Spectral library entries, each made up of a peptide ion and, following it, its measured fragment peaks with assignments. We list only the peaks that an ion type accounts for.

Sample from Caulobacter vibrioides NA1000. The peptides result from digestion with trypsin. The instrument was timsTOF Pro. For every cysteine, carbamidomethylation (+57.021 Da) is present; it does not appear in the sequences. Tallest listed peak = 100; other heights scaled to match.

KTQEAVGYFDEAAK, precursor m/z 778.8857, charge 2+
418.232; 1 y4
469.241; 2 b4-H2O
558.287; 2 b5
657.359; 3 b6
680.324; 2 y6
843.392; 1 y7
877.447; 2 b8
900.408; 4 y8
999.478; 2 y9
1070.514; 2 y10
1199.556; 1 y11
1268.580; 1 b11
1269.580; 1 b11 iso1
1327.618; 3 y12
1410.659; 1 b13
1428.670; 1 y13
1556.762; 100 prec
Conf.: near certain, 99%